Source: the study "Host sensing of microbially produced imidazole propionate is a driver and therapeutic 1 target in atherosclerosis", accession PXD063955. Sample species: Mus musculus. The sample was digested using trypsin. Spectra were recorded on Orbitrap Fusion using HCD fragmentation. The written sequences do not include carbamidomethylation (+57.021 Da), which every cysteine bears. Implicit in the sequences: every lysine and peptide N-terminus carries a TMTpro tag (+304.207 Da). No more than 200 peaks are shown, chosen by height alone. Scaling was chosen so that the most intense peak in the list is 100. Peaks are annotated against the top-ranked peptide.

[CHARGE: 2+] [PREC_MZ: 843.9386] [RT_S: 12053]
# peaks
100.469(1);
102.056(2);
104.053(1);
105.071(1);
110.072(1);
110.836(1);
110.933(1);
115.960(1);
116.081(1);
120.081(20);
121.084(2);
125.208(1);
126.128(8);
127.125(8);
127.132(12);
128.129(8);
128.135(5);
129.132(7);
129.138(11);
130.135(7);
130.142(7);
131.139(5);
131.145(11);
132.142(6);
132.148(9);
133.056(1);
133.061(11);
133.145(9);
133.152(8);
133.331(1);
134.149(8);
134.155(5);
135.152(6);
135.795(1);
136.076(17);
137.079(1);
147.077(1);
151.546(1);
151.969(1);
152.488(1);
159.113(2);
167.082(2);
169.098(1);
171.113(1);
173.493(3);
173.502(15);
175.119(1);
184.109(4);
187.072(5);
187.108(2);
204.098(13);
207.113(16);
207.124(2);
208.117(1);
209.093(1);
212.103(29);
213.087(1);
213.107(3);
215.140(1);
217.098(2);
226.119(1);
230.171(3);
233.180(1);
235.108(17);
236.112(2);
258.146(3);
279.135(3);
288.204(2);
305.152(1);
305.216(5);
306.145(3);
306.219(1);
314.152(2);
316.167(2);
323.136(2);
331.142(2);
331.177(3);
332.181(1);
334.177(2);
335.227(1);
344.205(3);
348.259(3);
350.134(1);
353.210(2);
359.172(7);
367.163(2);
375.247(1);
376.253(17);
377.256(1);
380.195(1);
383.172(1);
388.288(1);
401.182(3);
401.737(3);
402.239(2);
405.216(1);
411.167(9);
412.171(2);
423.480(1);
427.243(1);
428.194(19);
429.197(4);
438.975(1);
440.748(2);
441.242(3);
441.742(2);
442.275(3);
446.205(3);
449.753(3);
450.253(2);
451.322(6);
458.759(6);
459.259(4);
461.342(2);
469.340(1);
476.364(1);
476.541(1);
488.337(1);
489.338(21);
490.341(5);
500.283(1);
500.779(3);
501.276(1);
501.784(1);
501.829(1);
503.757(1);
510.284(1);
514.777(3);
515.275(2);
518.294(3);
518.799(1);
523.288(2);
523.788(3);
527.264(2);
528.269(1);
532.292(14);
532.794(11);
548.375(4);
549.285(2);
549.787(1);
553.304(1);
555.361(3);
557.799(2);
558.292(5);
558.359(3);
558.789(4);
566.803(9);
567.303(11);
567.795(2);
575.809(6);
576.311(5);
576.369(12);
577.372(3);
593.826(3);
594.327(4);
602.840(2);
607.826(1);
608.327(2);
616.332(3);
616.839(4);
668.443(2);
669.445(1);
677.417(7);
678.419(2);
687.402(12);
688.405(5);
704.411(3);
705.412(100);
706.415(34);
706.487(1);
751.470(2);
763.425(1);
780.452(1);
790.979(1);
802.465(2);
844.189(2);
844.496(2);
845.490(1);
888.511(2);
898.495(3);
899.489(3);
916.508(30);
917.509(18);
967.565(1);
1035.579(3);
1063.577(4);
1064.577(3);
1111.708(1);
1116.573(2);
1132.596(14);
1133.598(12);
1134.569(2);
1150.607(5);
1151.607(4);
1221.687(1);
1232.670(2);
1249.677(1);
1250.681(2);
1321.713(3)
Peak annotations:
mz,ion
204.10,y2
367.16,y3
376.25,b1
489.34,b2
576.37,b3
705.41,b4
802.47,b5
916.51,b6
1063.58,b7
1150.61,b8
1249.68,b9
187.07,y2-NH3
350.13,y3-NH3
558.36,b3-H2O
687.40,b4-H2O
898.50,b6-H2O
1132.60,b8-H2O
348.26,a1
461.34,a2
548.38,a3
677.42,a4
888.51,a6
1035.58,a7
1221.69,a9
159.11,internal SV-CO
169.10,internal SV-H2O
171.11,internal VA
184.11,internal PN-CO
187.11,internal SV
207.11,internal FS-CO
212.10,internal PN
217.10,internal FS-H2O
235.11,internal FS
258.15,internal SVA
306.15,internal AYA
316.17,internal FSV-H2O
334.18,internal FSV
359.17,internal PNF
405.22,internal FSVA
446.21,internal PNFS
102.06,immonium E
120.08,immonium F
136.08,immonium Y
305.22,whole tag
126.13,tag reporter
127.13,tag reporter
127.13,tag reporter
128.13,tag reporter
128.14,tag reporter
129.13,tag reporter
129.14,tag reporter
130.14,tag reporter
130.14,tag reporter
131.14,tag reporter
131.15,tag reporter
132.14,tag reporter
132.15,tag reporter
133.15,tag reporter
133.15,tag reporter
134.15,tag reporter
134.16,tag reporter
135.15,tag reporter
121.08,immonium F iso1
137.08,immonium Y iso1
208.12,internal FS-CO iso1
213.11,internal PN iso1
236.11,internal FS iso1
306.22,whole tag iso1
377.26,b1 iso1
490.34,b2 iso1
577.37,b3 iso1
678.42,a4 iso1
688.41,b4-H2O iso1
706.42,b4 iso1
917.51,b6 iso1
1064.58,b7 iso1
1133.60,b8-H2O iso1
1151.61,b8 iso1
1250.68,b9 iso1
Top candidate: AISEPNFSVAYAN
ID confidence: near certain, 99%
Molecular formula: C70[13C]7H116N16[15N]2O24 | Calculated mass: 1685.8585 Da | Mass error: +2.4 ppm | Bond coverage: 11 of 12 | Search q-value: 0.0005 | Protein match: Eukaryotic translation initiation factor 4 gamma 1 (Eif4g1, Q6NZJ6) | Position in protein: 809-821 | Protein's organism: Mus musculus | Precursor neutral mass: 1685.863 Da | Order not fixed by the main ion series: A12-N13